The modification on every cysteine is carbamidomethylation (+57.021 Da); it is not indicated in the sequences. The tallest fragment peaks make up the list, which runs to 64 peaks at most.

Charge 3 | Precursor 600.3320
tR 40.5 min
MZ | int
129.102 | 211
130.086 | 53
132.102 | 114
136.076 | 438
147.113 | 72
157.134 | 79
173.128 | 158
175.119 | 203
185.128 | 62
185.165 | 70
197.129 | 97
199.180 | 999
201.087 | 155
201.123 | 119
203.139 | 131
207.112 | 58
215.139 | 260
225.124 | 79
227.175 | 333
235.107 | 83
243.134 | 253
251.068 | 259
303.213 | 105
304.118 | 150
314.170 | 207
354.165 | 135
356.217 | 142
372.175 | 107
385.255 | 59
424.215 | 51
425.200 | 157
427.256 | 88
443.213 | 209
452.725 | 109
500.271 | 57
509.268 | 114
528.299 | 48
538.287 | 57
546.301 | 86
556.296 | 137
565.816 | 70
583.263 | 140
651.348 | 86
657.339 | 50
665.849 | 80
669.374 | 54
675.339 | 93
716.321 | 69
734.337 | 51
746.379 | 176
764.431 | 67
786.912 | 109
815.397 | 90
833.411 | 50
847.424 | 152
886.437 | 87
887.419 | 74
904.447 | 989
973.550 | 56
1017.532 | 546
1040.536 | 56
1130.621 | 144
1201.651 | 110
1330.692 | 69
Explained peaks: 175.119: y1, 303.213: y2, 546.301: y4, 675.339: y5, 746.379: y6, 847.424: y7, 424.215: y7^2, 904.447: y8, 452.725: y8^2, 1017.532: y9, 509.268: y9^2, 1130.621: y10, 565.816: y10^2, 1201.651: y11, 1330.692: y12, 665.849: y12^2, 786.912: y14^2, 227.175: b2, 356.217: b3, 669.374: b6, 886.437: y8-H2O, 887.419: y8-NH3, 199.180: a2, 157.134: int. AL-CO, 185.128: int. AL, 201.087: int. EA, 215.139: int. IE-CO, 225.124: int. IE-H2O, 243.134: int. IE, 314.170: int. IEA, 354.165: int. EIE-H2O, 372.175: int. EIE, 427.256: int. IEAL, 443.213: int. EIEA
Peptide matches:
#1 LIEIEALLGTAENEKR (high)
Molecular formula: C78H135N21O27; Error: -5.3 ppm; Explained intensity: 67%; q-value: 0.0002; Protein match: Uncharacterized protein (pdam_00001022, A0A3M6T6I6); Location: 3237-3252

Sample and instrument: Source organism: Pocillopora acuta. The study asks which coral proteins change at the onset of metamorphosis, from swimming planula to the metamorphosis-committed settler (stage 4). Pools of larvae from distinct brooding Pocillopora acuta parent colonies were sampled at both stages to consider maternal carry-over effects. Recorded for this sample: material: whole larvae (pool of 10); time: planula larva. Digest: trypsin. MS instrument: Q Exactive HF | fragmentation: HCD.